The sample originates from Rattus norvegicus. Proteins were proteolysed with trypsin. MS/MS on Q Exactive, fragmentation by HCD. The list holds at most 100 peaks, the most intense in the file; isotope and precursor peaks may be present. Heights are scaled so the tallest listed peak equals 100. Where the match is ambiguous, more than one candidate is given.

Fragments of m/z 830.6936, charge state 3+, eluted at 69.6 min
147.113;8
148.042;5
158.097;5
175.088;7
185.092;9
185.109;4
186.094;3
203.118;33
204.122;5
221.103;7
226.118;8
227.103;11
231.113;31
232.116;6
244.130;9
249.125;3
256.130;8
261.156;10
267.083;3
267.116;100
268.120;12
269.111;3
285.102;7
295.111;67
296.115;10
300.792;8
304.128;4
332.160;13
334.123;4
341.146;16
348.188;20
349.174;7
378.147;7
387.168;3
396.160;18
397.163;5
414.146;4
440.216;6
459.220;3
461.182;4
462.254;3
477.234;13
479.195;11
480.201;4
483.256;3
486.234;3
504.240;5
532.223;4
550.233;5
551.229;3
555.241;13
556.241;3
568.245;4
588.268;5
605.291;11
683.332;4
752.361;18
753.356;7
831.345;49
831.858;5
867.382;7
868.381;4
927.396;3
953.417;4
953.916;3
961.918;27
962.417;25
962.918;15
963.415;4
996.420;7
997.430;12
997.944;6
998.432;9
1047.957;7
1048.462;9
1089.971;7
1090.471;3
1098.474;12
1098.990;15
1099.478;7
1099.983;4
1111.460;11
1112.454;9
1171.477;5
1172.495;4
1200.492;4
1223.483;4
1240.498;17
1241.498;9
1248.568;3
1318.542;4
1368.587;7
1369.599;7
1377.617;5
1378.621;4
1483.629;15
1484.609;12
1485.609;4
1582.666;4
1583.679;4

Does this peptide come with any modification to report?
Yes, this peptide carries oxidation on M1.

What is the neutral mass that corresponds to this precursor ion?
Take the m/z, subtract 1.00728, multiply what remains by 3, and you get 2489.059 Da.

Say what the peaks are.
y1 147.113
PE internal 227.103
b2-64 231.113
b2-64 iso1 232.116
y2-17 244.130
FT internal 249.125
y2 261.156
a2 267.116
a2 iso1 268.120
b2 295.111
b2 iso1 296.115
b3-64 332.160
PEN internal 341.146
y3 348.188
b3-18 378.147
b3 396.160
b3 iso1 397.163
PENV internal 440.216
y4-18 459.220
y4 477.234
b4-18 479.195
b4-18 iso1 480.201
b5-18 550.233
PENVD internal 555.241
PENVD internal iso1 556.241
b5 568.245
y5-17 588.268
y5 605.291
PENVDK internal 683.332
y6 752.361
y7 867.382
y7 iso1 868.381
y16-17^2 953.417
y16-17^2 iso1 953.916
y16^2 961.918
y16^2 iso1 962.417
y16^2 iso2 962.918
y16^2 iso3 963.415
y8 996.420
y17^2 997.430
y18^2 1047.957
y18^2 iso1 1048.462
y19-17^2 1089.971
y19-17^2 iso1 1090.471
y19^2 1098.474
y9 1111.460
y9 iso1 1112.454
b20^2 1172.495
y10-17 1223.483
y10 1240.498
y10 iso1 1241.498
y11 1368.587
y11 iso1 1369.599
y12 1483.629
y13 1582.666
y13 iso1 1583.679

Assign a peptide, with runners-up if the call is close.
M(+15.99)FTTAPENVDKEDEDFQESNK
Confidence: 0.99
Close rivals: none in contention